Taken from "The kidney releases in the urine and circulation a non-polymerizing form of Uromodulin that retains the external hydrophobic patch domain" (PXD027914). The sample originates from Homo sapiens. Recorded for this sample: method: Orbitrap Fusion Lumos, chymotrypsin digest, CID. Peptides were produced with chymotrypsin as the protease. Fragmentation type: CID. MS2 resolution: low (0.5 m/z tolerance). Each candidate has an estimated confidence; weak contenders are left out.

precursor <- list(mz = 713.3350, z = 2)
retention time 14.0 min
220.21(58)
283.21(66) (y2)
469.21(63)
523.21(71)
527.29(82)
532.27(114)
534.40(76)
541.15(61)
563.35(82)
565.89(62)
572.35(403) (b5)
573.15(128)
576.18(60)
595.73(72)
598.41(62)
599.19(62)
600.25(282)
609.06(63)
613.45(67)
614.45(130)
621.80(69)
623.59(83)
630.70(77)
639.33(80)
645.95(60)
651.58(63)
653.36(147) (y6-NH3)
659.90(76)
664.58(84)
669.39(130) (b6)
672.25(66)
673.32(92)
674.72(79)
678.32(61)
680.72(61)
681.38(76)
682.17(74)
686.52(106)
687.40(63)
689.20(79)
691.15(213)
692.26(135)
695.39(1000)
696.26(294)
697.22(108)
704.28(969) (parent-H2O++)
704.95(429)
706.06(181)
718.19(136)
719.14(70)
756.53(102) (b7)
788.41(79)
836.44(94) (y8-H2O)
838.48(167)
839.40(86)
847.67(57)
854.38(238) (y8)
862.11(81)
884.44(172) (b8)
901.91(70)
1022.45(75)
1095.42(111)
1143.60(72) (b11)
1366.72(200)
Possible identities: {"ASRQEPSQGTTTY": 0.90}
Mods: none
Calculated mass: 1424.6532 Da
Intensity explained: 27%
Backbone bonds with an ion: 5 of 12
Measured neutral mass: 1424.655 Da
Residues the ladder does not order: A1-E5, G9-T11, T12-Y13